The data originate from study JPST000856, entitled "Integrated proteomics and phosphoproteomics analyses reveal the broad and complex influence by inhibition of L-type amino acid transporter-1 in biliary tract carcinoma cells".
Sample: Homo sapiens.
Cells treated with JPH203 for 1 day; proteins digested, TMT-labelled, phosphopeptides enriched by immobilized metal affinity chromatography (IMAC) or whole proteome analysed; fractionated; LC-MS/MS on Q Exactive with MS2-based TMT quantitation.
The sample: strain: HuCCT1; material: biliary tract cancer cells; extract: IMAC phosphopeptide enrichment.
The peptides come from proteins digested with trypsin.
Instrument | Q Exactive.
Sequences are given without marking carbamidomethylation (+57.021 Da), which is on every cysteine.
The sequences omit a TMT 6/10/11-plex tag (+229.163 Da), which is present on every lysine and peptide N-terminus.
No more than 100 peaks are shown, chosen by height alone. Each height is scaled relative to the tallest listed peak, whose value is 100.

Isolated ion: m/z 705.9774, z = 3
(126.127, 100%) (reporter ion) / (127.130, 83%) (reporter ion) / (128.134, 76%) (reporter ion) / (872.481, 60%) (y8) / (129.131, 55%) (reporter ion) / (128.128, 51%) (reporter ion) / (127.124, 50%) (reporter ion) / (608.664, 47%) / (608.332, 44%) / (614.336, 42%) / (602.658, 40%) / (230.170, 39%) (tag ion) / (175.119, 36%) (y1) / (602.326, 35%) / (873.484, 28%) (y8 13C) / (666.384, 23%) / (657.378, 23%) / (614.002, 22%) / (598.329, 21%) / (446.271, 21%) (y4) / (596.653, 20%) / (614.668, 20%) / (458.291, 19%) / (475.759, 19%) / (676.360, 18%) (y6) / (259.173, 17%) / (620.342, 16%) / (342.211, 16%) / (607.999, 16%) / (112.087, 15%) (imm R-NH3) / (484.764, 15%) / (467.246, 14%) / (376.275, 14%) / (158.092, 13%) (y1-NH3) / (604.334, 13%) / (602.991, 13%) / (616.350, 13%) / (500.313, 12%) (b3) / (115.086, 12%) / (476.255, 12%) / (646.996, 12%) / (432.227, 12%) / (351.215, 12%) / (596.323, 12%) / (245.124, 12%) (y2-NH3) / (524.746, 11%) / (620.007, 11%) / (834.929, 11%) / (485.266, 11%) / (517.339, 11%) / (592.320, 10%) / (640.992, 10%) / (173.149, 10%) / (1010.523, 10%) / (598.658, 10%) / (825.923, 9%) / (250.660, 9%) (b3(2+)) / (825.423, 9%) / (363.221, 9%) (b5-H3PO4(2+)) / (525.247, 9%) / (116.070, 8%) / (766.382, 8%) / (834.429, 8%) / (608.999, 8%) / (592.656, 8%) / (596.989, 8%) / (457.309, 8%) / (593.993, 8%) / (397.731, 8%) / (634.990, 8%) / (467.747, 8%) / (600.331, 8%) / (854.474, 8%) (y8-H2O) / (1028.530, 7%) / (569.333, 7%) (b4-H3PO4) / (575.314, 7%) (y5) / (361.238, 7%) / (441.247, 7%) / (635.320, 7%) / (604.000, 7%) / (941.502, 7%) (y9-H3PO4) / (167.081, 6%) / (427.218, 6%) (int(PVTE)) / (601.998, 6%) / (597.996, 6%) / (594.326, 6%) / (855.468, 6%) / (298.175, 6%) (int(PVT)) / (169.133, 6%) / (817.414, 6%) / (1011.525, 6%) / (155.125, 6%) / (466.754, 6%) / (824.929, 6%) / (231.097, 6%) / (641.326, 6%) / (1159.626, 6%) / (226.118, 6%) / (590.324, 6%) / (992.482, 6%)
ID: GGRS(+79.97)RSS(+79.97)S(+79.97)PVTELASR
ID confidence: tentative, 50%
Other candidates: GGRS(+79.97)RS(+79.97)SS(+79.97)PVTELASR (speculative, 20%); GGRSRS(+79.97)S(+79.97)S(+79.97)PVTELASR (speculative, 5%); anything else (speculative, 25%)
Same sequence; the site is what is uncertain.
Measured neutral mass: 2114.910 Da